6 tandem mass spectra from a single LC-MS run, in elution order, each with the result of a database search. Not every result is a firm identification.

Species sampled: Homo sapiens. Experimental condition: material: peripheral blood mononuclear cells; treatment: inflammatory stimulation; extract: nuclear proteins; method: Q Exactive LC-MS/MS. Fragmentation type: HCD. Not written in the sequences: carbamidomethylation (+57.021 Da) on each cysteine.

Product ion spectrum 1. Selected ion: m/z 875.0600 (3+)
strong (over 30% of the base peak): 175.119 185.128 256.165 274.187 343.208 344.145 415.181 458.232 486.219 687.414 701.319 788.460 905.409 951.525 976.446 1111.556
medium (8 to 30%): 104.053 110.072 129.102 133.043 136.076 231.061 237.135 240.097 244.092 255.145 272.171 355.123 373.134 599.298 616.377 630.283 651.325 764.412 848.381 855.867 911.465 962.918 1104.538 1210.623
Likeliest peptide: DDIAALVVDNGSGMCKAGFAGDDAPR as its M+1 isotope
Est. probability: 70%
Alternative assignments: DDIAALVVDN(+0.98)GSGMCKAGFAGDDAPR (20%)
Identified fragments, taking the likeliest candidate:
* 175.12 = y1
* 272.17 = y2
* 343.21 = y3
* 458.23 = y4
* 630.28 = y6
* 701.32 = y7
* 848.38 = y8
* 905.41 = y9
* 976.45 = y10
* 1104.54 = y11
* 855.87 = y17^2
* 962.92 = y19^2
* 231.06 = b2
* 344.15 = b3
* 415.18 = b4
* 486.22 = b5
* 599.30 = b6
* 255.15 = y2-NH3
* 185.13 = int IA
* 244.09 = int AGD
* 256.17 = int IAA
* 104.05 = immonium M
* 133.04 = immonium C(cam)

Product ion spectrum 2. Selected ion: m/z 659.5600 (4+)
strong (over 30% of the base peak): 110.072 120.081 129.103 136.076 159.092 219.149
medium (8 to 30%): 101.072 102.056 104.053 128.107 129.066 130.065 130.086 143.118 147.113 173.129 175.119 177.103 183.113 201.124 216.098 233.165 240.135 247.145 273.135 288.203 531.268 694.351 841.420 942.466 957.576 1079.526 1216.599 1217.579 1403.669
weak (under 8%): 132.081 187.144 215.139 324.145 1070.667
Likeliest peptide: VTNWDDMEKIWHHTFYNELR as its M+1 isotope
Est. probability: 85%
Identified fragments:
* 175.12 = y1
* 288.20 = y2
* 694.35 = y5
* 841.42 = y6
* 942.47 = y7
* 1079.53 = y8
* 201.12 = b2
* 531.27 = y8-H2O^2
* 183.11 = b2-H2O
* 173.13 = a2
* 216.10 = int TN
* 324.15 = int WH
* 102.06 = immonium E
* 104.05 = immonium M
* 110.07 = immonium H
* 120.08 = immonium F
* 136.08 = immonium Y
* 159.09 = immonium W

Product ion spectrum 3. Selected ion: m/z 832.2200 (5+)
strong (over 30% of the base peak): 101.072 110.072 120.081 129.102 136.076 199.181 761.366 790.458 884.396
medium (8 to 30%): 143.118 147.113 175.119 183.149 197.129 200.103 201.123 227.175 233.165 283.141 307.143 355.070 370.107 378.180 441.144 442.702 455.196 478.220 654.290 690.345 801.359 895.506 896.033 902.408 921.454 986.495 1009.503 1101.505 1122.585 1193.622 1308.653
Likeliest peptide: PPMEAAGFTAQVIILNHPGQISAGYAPVLDCHTAHIACK as its M+1 isotope
Est. probability: 60%
Identified fragments:
* 147.11 = y1
* 307.14 = y2
* 378.18 = y3
* 761.37 = y13^2
* 455.20 = b4
* 654.29 = b7
* 801.36 = b8
* 902.41 = b9
* 1101.51 = b11
* 129.10 = y1-H2O
* 884.40 = b9-H2O
* 197.13 = int PV
* 199.18 = int II-CO
* 200.10 = int AQ
* 201.12 = int IS
* 227.18 = int II
* 283.14 = int PGQ
* 101.07 = immonium Q
* 110.07 = immonium H
* 120.08 = immonium F
* 136.08 = immonium Y

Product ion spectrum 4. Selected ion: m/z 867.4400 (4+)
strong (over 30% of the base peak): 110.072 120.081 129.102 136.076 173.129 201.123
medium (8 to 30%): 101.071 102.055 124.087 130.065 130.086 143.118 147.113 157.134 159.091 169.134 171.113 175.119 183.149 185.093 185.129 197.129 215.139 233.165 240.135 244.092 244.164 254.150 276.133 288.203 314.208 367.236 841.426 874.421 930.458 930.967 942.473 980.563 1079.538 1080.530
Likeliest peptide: SILASLSTFQQMWISKQ(+0.98)EYDESGPSIVHRK
Est. probability: 25%
Alternative assignments: SILASLSTFQQ(+0.98)MWISKQEYDESGPSIVHRK (10%); SILASLSTFQQMWISKQEYDESGPSIVHRK as its M+1 isotope (10%); SILASLSTFQ(+0.98)QMWISKQEYDESGPSIVHRK (10%)
Identified fragments, taking the likeliest candidate:
* 147.11 = y1
* 980.56 = y9
* 201.12 = b2
* 314.21 = b3
* 129.10 = y1-H2O
* 130.09 = y1-NH3
* 367.24 = b4-H2O
* 173.13 = a2
* 157.13 = int LA-CO
* 185.09 = int PS
* 185.13 = int LA
* 276.13 = int FQ
* 101.07 = immonium Q
* 102.06 = immonium E
* 110.07 = immonium H
* 120.08 = immonium F
* 136.08 = immonium Y
* 159.09 = immonium W

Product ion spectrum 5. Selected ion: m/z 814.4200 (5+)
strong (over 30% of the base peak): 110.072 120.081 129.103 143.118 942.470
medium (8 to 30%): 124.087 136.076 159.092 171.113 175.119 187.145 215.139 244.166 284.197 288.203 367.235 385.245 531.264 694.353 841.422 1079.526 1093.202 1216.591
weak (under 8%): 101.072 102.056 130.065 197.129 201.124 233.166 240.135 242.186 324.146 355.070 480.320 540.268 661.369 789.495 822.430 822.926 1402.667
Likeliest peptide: (+42.01)-ILTLKYPIEHGIITNWDDMEKIWHHTFYNELR
Est. probability: 90%
Identified fragments:
* 175.12 = y1
* 288.20 = y2
* 694.35 = y5
* 841.42 = y6
* 942.47 = y7
* 1079.53 = y8
* 540.27 = y8^2
* 1216.59 = y9
* 1402.67 = y10
* 822.43 = y12^2
* 531.26 = y8-H2O^2
* 143.12 = int GI-CO
* 171.11 = int GI
* 187.15 = int LT-CO
* 197.13 = int LT-H2O
* 215.14 = int LT
* 242.19 = int LK
* 284.20 = int GII
* 324.15 = int WH
* 385.25 = int GIIT
* 102.06 = immonium E
* 110.07 = immonium H
* 120.08 = immonium F
* 136.08 = immonium Y
* 159.09 = immonium W
* 822.93 = y12^2 isotope

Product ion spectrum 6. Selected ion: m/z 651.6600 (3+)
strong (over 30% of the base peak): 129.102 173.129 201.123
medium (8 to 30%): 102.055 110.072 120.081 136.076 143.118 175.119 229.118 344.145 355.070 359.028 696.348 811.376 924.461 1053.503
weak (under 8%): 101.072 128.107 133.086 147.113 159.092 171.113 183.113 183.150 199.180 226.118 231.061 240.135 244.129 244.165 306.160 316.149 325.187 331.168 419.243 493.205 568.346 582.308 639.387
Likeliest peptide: SLLDDLDKELN(+0.98)NYIMR
Est. probability: 98%
Identified fragments:
* 175.12 = y1
* 306.16 = y2
* 419.24 = y3
* 582.31 = y4
* 696.35 = y5
* 811.38 = y6
* 924.46 = y7
* 1053.50 = y8
* 201.12 = b2
* 183.11 = b2-H2O
* 173.13 = a2
* 229.12 = int LD
* 231.06 = int DD
* 244.13 = int DK
* 344.15 = int LDD
* 102.06 = immonium E
* 136.08 = immonium Y